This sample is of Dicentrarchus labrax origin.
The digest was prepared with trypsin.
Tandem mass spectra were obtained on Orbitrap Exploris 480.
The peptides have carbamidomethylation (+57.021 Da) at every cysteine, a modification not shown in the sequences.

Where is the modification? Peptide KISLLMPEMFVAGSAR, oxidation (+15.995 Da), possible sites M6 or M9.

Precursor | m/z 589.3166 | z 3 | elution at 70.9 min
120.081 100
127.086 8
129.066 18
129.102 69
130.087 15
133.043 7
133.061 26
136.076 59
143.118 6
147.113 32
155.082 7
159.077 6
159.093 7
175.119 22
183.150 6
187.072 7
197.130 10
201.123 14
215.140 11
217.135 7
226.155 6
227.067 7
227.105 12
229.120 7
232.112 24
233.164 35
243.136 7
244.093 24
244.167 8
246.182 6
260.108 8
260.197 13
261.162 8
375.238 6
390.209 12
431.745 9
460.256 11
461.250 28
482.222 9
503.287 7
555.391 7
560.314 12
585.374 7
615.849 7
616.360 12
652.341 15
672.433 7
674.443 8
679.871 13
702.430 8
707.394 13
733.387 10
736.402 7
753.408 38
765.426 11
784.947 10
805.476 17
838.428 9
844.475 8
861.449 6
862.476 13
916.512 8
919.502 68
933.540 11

Judged by b6+ at 702.430 and y8+ at 838.428, the fit is to M6 and not to M9. So it is M6: KISLLM(ox)PEMFVAGSAR.

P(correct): 98%
Assigned peaks:
- y1+, 175.12
- y4+, 390.21
- y5+, 461.25
- y6+, 560.31
- y7+, 707.39
- y8+, 838.43
- b5+, 555.39
- b6+, 702.43
- b12-H2O++, 679.87
- Imm-F, 120.08